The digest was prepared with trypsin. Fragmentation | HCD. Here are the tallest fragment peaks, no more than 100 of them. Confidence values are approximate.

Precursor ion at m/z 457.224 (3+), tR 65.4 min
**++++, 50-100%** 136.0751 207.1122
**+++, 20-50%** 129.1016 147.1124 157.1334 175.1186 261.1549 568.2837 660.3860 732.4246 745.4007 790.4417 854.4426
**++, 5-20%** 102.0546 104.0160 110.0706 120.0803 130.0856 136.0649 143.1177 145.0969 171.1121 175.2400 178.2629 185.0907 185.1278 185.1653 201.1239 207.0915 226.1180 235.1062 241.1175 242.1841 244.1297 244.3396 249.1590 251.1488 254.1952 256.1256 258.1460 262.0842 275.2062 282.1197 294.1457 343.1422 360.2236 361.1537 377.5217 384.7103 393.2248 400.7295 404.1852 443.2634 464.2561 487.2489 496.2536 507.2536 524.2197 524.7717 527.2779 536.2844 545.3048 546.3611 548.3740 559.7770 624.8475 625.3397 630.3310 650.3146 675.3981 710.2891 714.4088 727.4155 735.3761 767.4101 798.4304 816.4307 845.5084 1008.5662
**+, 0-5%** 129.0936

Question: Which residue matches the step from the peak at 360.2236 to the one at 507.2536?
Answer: Subtraction gives 147.0300, which matches the residue mass of methionine (M) with oxidation (147.0354).

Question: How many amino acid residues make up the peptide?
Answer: Length: 12 residues.

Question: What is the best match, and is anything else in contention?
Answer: AYSGHSFIM(+15.99)VNK (99%)

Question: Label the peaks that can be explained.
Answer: 147.1124 y1, 261.1549 y2, 360.2236 y3, 507.2536 y4, 767.4101 y6, 854.4426 y7, 496.2536 y8 2+, 568.2837 y10 2+, 235.1062 b2, 129.1016 y1-H2O, 130.0856 y1-NH3, 244.1297 y2-NH3, 443.2634 y4-CH4SO, 790.4417 y7-CH4SO, 464.2561 y8-CH4SO 2+, 487.2489 y8-H2O 2+, 536.2844 y10-CH4SO 2+, 361.1537 b4-H2O, 207.1122 a2, 294.1457 a3, 282.1197 internal SGH, 110.0706 imm H, 120.0803 imm F, 136.0751 imm Y

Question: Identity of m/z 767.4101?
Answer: Assignment for m/z 767.4101: y6, i.e. the last 6 residues (FIMVNK), charge 1+.

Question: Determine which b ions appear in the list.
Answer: b2.